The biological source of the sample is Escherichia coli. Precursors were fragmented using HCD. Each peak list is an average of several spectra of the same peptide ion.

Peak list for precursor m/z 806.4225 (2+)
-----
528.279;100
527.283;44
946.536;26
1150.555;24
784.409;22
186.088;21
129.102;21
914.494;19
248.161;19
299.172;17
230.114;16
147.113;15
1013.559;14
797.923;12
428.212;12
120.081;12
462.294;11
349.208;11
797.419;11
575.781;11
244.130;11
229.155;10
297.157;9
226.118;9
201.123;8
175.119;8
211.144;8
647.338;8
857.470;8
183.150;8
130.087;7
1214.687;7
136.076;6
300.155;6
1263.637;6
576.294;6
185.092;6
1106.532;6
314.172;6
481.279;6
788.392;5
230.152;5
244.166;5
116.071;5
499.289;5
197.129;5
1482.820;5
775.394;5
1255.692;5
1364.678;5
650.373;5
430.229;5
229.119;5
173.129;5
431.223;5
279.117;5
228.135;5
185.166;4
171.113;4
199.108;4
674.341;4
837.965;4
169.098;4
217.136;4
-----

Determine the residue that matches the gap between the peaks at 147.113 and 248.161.
Observed 101.048, residue mass 101.048, matched to threonine (T).

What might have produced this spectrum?
TPFDRGTIFDLTTK, probability 0.99

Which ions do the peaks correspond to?
120.081 = imm F | 129.102 = y1-H2O | 130.087 = y1-NH3 | 147.113 = y1 | 171.113 = a2 | 199.108 = b2 | 230.152 = y2-H2O | 248.161 = y2 | 349.208 = y3 | 462.294 = y4 | 575.781 = b10(2+) | 797.419 = prec-H2O(2+) | 797.923 = prec-H2O(2+)+i | 1150.555 = b10 | 1263.637 = b11 | 1364.678 = b12

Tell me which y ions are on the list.
y1, y2, y3 and y4.

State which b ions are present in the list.
b2, b10, b11 and b12.

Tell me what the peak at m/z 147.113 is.
What appears at m/z 147.113 is y1, namely the last residue (K), charge 1+.